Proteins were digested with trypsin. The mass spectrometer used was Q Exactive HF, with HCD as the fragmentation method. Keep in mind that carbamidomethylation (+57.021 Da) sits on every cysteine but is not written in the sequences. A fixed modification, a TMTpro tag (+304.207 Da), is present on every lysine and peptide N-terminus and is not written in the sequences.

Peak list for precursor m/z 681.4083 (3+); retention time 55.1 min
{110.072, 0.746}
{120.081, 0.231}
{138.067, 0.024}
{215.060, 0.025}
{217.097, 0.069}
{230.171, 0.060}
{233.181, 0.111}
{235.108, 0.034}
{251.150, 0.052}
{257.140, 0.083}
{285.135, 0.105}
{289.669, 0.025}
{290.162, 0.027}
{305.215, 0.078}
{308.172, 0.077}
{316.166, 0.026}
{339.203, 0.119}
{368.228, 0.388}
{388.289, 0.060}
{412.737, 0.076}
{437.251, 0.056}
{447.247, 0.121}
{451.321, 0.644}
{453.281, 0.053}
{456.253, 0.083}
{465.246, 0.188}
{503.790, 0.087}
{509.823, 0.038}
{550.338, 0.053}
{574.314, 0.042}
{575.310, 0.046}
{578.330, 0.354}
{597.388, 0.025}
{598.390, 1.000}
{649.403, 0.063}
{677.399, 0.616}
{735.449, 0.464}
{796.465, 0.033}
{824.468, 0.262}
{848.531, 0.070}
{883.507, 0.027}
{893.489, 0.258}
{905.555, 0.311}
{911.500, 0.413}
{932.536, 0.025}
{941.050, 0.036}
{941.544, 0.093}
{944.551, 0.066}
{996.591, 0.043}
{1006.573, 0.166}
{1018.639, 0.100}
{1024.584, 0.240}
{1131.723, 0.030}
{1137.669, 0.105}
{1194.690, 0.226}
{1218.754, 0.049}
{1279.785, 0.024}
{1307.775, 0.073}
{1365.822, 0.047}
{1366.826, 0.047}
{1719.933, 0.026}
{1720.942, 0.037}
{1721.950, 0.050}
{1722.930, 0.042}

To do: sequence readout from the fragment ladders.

For precursor m/z 681.4083 and charge 3+: neutral mass 2041.203 Da.

y ladder from the C-terminus, baseline water + proton = 19.018:
y1 451.321: +432.303 = K(+304.21)
y2 598.390: +147.069 = F
y3 735.449: +137.059 = H
y4 848.531: +113.082 = L/I
y5 905.555: +57.024 = G
y6 1018.639: +113.084 = L/I
y7 1131.723: +113.084 = L/I
y8 1218.754: +87.031 = S
y9 1365.822: +147.068 = F
Last y ion to whole peptide (MH+): 676.39 = a gap of unknown composition

b ladder (N-terminus first), start = proton (1.007):
b1 465.246: +464.239 = C(+57.02) with the terminal +304.21
b2 578.330: +113.084 = L/I
b3 677.399: +99.069 = V
b4 824.468: +147.069 = F
b5 911.500: +87.032 = S
b6 1024.584: +113.084 = L/I
b7 1137.669: +113.085 = L/I
b8 1194.690: +57.021 = G
b9 1307.775: +113.085 = L/I
Last b ion to MH+ minus water: 716.42 = a gap of unknown composition

Result: CLVFSLIGLHFK, 2041.204 Da (calculated). Telling L from I takes more than these masses.

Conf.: secure, 99%
Ion assignments:
y1	451.321
y2	598.390
y3	735.449
y3^2	368.228
y4	848.531
y5	905.555
y5^2	453.281
y6	1018.639
y6^2	509.823
y7	1131.723
y8	1218.754
y9	1365.822
b1	465.246
b2	578.330
b3	677.399
b4	824.468
b5	911.500
b6	1024.584
b7	1137.669
b8	1194.690
b9	1307.775
b5-H2O	893.489
b6-H2O	1006.573
a1	437.251
a2	550.338
a3	649.403
a5	883.507
a6	996.591
a9	1279.785
int. FS-H2O	217.097
int. FS	235.108
int. LH	251.150
int. HF-CO	257.140
int. HF	285.135
int. GLH	308.172
Imm-H	110.072
Imm-F	120.081
tag ion	305.215
y9+i	1366.826